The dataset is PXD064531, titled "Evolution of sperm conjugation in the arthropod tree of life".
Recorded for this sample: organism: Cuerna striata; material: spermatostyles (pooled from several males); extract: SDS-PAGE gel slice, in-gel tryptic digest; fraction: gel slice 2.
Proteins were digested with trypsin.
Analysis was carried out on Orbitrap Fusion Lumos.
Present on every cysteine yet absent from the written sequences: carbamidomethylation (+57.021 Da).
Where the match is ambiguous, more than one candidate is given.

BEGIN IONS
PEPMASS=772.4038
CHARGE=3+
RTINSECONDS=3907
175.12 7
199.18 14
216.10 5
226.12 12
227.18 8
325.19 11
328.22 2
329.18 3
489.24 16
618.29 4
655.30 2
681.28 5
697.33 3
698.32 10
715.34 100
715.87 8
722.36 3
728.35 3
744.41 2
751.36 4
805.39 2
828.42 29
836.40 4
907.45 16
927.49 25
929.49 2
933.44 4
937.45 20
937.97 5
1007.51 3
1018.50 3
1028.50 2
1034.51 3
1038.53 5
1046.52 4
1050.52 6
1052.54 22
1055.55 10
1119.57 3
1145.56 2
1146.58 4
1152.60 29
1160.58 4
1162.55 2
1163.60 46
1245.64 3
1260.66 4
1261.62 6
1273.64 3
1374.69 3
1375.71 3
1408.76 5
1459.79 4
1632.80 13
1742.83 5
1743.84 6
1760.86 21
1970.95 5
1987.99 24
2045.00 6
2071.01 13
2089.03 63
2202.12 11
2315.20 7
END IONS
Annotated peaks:
175.12	y1+
199.18	a2+
216.10	internal TN
226.12	internal PQ
227.18	b2+
325.19	internal PQV
328.22	b3+
329.18	internal LTN
489.24	y4+
618.29	y5+
697.33	y6-H2O+
698.32	y6-NH3+
715.34	y6+
828.42	y7+
907.45	b8+
927.49	y8+
1038.53	y9-NH3+
1055.55	y9+
1146.58	b11-NH3+
1152.60	y10+
1163.60	b11+
1260.66	b12+
1408.76	y13+
1632.80	y15+
1742.83	y16-H2O+
1743.84	y16-NH3+
1760.86	y16+
1970.95	y18-NH3+
1987.99	y18+
2071.01	y19-H2O+
2089.03	y19+
2202.12	y20+
2315.20	prec+
Likeliest peptide: LLTNLQSDAGKPQVIPEGQER + a sodium ion in place of a proton (+21.982 Da) (site open)
Certainty: high, 90%
Source protein: Uncharacterized protein (g.24524, A0A1B6FXI1); Protein positions: 641-661; Neutral mass: 2314.190 Da